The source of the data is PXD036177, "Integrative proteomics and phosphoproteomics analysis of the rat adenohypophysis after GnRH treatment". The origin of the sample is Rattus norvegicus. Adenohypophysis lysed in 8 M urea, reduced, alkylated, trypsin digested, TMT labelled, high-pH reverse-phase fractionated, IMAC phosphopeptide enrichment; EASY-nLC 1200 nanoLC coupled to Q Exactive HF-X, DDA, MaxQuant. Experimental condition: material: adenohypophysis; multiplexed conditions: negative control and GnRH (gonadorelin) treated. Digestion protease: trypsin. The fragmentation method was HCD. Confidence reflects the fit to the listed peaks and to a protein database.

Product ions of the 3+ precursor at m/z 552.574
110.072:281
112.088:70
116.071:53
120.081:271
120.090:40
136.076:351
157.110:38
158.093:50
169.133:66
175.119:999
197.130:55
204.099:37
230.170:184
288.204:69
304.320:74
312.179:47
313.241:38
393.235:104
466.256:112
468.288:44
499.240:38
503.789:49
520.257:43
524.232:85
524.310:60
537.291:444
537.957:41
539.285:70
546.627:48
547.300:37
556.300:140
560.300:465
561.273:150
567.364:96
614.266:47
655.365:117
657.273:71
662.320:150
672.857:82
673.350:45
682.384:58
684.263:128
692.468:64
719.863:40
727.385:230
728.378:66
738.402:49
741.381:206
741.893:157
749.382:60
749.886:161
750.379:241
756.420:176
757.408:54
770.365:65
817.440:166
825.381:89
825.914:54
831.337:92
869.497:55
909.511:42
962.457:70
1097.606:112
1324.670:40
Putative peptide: (+229.16)-ESDTYFC(+57.02)MSMR
Estimated probability: 98%
Formula: C66[13C]4H107N16[15N]O23S3; Calculated monoisotopic mass: 1654.6992 Da; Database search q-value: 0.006; Stretches of unproven order: E1-D3, M8-M10
Identified fragments:
imm(R-NH3)	112.088
imm(F)	120.081
imm(Y)	136.076
y1-H2O	157.110
y1-NH3	158.093
y1	175.119
cleaved tag	230.170
y4	524.232
b3	561.273
b4	662.320
y5	684.263
b5	825.381
y6	831.337